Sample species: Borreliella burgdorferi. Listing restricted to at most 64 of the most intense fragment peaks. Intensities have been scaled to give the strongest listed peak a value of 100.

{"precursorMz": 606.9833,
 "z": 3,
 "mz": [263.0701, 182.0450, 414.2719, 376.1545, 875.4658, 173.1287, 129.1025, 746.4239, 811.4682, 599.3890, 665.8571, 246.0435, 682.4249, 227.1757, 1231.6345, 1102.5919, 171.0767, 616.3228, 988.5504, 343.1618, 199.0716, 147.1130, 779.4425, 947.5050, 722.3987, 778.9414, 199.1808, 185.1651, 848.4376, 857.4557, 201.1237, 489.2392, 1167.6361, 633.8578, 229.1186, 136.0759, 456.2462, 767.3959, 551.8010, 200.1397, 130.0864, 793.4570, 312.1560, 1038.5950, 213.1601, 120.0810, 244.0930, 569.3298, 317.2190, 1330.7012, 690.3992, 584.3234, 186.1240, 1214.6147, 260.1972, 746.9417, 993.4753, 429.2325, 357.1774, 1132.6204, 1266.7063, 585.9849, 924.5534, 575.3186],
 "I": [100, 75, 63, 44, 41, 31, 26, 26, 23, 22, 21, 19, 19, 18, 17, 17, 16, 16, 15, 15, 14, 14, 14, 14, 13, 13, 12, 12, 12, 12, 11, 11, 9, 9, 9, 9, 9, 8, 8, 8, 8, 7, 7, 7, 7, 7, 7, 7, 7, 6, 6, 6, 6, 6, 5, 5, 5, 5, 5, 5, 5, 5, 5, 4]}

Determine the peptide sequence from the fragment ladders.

Converting the precursor at m/z 606.9833 (3+) to neutral mass gives 1817.928 Da.

y-ion series, C-terminus onward, starting at 19.018 (water plus a proton):
y1 147.1130: +128.0952 = K
y2 260.1972: +113.0842 = L/I
y3 317.2190: +57.0218 = G
y4 414.2719: +97.0529 = P
y6 599.3890: +185.1171 = a gap (could be G + K, in either order)
y7 746.4239: +147.0349 = M(+15.99)
y8 875.4658: +129.0419 = E
y9 988.5504: +113.0846 = L/I
y10 1102.5919: +114.0415 = N
y11 1231.6345: +129.0426 = E
y12 1330.7012: +99.0667 = V
What is left from the last y ion to MH+: 488.23 = a gap, left open

b ladder, starting at 1.007 for a proton, read from the N-terminus:
b2 263.0701: +262.0628 = a gap (could be D + M(+15.99), or M + M, in either order)
b3 376.1545: +113.0844 = L/I
b4 489.2392: +113.0847 = L/I

Reading, N- to C-terminus: [gap 262.0628]LLVENLEM(ox)[gap 185.1171]PGLK (unresolved stretches are given as masses). Each L may be isoleucine.

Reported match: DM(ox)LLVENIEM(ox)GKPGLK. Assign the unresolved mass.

262.0628 = DM(ox) (calculated 262.062)
185.1171 = GK (calculated 185.116)
Peptide mass: 1817.927 Da (calculated).

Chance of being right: 99%
Ion assignments:
- 129.1025: y1-18
- 130.0864: y1-17
- 147.1130: y1
- 185.1651: int. LV-28
- 186.1240: int. GK
- 199.0716: b2-64
- 199.1808: int. LL-28
- 201.1237: int. VE-28
- 213.1601: int. LV
- 227.1757: int. LL
- 229.1186: int. VE
- 244.0930: int. EN
- 260.1972: y2
- 263.0701: b2
- 312.1560: b3-64
- 317.2190: y3
- 343.1618: int. VEN
- 357.1774: int. ENI
- 376.1545: b3
- 414.2719: y4
- 429.2325: y8-18^2+
- 456.2462: int. LVEN
- 489.2392: b4
- 551.8010: y10^2+
- 584.3234: y11-64^2+
- 599.3890: y6
- 616.3228: y11^2+
- 633.8578: y12-64^2+
- 665.8571: y12^2+
- 682.4249: y7-64
- 690.3992: y13-64^2+
- 722.3987: y13^2+
- 746.4239: y7
- 746.9417: y14-64^2+
- 767.3959: b7-64
- 778.9414: y14^2+
- 779.4425: y14^2+ isotope
- 811.4682: y8-64
- 857.4557: y8-18
- 875.4658: y8
- 924.5534: y9-64
- 988.5504: y9
- 1038.5950: y10-64
- 1102.5919: y10
- 1167.6361: y11-64
- 1214.6147: y11-17
- 1231.6345: y11
- 1266.7063: y12-64
- 1330.7012: y12